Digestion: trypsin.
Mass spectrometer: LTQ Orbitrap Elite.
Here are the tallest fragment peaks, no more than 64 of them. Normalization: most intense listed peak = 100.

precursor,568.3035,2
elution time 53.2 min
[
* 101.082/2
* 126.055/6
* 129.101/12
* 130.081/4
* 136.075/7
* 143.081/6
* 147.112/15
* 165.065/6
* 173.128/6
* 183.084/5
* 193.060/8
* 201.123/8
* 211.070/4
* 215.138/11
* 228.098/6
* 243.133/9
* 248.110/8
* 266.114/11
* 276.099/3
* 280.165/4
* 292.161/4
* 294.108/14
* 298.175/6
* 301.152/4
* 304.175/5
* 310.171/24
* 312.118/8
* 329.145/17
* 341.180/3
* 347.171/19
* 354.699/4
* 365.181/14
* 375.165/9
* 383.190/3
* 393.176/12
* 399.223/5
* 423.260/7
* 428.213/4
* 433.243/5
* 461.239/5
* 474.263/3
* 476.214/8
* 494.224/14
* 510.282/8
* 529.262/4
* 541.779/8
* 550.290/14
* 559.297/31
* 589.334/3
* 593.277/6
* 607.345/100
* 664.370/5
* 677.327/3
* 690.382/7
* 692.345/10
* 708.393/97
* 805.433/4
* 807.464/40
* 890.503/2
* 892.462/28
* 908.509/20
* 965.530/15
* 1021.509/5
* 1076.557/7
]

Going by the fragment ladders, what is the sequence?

The uncharged mass of the precursor at m/z 568.3035 (2+) is 1134.592 Da.

y ions read from the C-terminal end; the starting point is water plus a proton (19.018):
y1 147.112: +128.094 = K
y3 423.260: +276.148 = a gap (could be L/I + Y, in either order)
y5 607.345: +184.085 = a gap (could be P + S, in either order)
y6 708.393: +101.048 = T
y7 807.464: +99.071 = V
y8 908.509: +101.045 = T
y9 965.530: +57.021 = G
Step from the final y ion to the whole peptide (MH+): 170.07 = Q with the terminal +42.01

From the N-terminus, the b series, with one proton (1.007) as its origin:
b? 228.098: +227.091 = residues not identified by this step
b? 329.145: +101.047 = T
b? 428.213: +99.068 = V
b? 529.262: +101.049 = T

Reading, N- to C-terminus: (ac)-QGTVT[gap 184.085][gap 276.148]K (unresolved stretches are given as masses).

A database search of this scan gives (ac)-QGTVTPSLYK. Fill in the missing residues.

184.085 Da is PS, whose residues add up to 184.085.
276.148 Da is LY, whose residues add up to 276.147.
Calculated mass 1134.592 Da; observed 1134.592 Da.

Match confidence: highly likely
Assignments: 129.101 y_1-H2O; 136.075 imm. Y; 143.081 a_1; 147.112 y_1; 173.128 int. TV-CO; 201.123 int. TV; 211.070 b_2-NH3; 228.098 b_2; 280.165 int. VTP-H2O; 298.175 int. VTP; 301.152 a_3; 304.175 y_5++; 312.118 b_3-NH3; 329.145 b_3; 354.699 y_6++; 399.223 int. TVTP; 423.260 y_3; 428.213 b_4; 461.239 int. PSLY; 474.263 y_9-H2O++; 529.262 b_5; 559.297 precursor-H2O++; 589.334 y_5-H2O; 607.345 y_5; 690.382 y_6-H2O; 708.393 y_6; 807.464 y_7; 890.503 y_8-H2O; 908.509 y_8; 965.530 y_9